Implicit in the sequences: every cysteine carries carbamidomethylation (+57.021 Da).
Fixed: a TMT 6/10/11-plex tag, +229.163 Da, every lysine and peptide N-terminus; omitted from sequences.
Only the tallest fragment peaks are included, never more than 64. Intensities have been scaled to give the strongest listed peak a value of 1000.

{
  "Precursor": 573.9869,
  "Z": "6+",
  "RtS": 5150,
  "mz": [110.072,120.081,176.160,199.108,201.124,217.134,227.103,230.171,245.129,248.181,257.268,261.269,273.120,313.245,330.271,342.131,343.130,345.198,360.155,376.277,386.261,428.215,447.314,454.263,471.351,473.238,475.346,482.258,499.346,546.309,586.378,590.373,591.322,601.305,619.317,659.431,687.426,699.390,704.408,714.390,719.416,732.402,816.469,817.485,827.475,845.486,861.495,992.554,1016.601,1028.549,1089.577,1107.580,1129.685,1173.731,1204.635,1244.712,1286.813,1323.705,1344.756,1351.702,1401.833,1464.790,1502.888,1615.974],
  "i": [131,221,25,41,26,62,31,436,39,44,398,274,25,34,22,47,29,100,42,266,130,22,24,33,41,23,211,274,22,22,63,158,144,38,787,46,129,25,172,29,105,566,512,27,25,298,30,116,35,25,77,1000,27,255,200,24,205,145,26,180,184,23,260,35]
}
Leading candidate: DHHIIFDPFLTGNSLTDIKPEDVK
Confidence: 99%
Close rivals: none
Chemical formula: C149[13C]12H251N34[15N]3O45 | Calculated monoisotopic mass: 3437.8803 Da | Mass error: -0.8 ppm | Intensity explained: 86% | Bonds covered: 20 of 23 | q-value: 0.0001 | Source protein: UPF0173 metal-dependent hydrolase YtkL (ytkL, Q795U4) | Organism: Bacillus subtilis | Precursor neutral mass: 3437.878 Da | Order not fixed by the main ion series: T11-S14
Assignments: 376.28 [y1] | 475.35 [y2] | 590.37 [y3] | 719.42 [y4] | 816.47 [y5] | 1173.73 [y6] | 1286.81 [y7] | 1401.83 [y8] | 1502.89 [y9] | 1615.97 [y10] | 345.20 [b1] | 482.26 [b2] | 619.32 [b3] | 732.40 [b4] | 845.49 [b5] | 992.55 [b6] | 1107.58 [b7] | 1204.64 [b8] | 1351.70 [b9] | 1464.79 [b10] | 601.31 [b3-H2O] | 714.39 [b4-H2O] | 827.48 [b5-H2O] | 1089.58 [b7-H2O] | 454.26 [a2] | 591.32 [a3] | 704.41 [a4] | 1323.71 [a9] | 199.11 [internal-PE-CO] | 201.12 [internal-SL] | 217.13 [internal-PF-CO] | 227.10 [internal-PE] | 245.13 [internal-PF] | 273.12 [internal-TGN] | 342.13 [internal-PED] | 360.16 [internal-FDP] | 471.35 [internal-IK] | 473.24 [internal-IFDP] | 586.38 [internal-DIK] | 687.43 [internal-TDIK] | 699.39 [internal-KPED] | 110.07 [imm H] | 120.08 [imm F] | 230.17 [tag ion]

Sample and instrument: Sample source (organism): Bacillus subtilis PY79. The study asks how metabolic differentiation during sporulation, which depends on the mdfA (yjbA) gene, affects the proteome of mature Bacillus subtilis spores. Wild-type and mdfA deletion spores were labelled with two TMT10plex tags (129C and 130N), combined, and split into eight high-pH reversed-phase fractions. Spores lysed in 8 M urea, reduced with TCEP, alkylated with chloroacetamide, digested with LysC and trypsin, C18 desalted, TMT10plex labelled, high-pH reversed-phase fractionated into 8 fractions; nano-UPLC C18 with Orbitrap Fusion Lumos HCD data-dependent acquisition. The sample: strain: PY79; material: mature spores; extract: high pH reversed-phase peptide fraction; fraction: 5. Enzyme: trypsin.